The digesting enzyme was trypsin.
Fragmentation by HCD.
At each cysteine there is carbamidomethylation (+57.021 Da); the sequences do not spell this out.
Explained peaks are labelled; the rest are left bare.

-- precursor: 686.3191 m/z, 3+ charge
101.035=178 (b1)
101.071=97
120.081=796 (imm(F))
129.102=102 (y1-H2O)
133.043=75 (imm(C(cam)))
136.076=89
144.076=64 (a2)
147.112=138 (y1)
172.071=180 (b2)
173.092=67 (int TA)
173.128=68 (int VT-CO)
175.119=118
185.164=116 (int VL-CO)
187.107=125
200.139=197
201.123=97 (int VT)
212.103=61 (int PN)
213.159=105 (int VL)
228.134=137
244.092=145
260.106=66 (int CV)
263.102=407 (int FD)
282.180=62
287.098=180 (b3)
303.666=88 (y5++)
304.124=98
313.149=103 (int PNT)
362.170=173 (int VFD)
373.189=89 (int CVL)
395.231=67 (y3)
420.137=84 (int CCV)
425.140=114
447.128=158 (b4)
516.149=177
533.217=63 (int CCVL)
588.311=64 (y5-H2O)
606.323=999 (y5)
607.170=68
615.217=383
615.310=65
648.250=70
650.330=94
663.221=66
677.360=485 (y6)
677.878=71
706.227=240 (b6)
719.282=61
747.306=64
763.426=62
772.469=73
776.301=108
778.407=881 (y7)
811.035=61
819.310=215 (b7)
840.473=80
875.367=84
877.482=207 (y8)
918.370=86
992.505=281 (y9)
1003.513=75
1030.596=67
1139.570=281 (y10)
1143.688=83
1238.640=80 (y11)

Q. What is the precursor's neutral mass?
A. Multiplying (m/z − 1.00728) by 3 gives a neutral mass of 2055.935 Da.

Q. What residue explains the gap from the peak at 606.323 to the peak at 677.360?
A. That is a gap of 71.037, so it matches alanine (A) (residue mass 71.037).

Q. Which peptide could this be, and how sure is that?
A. [+43.0058]-GADCCVLVFDVTAPNTFK, confident, 99%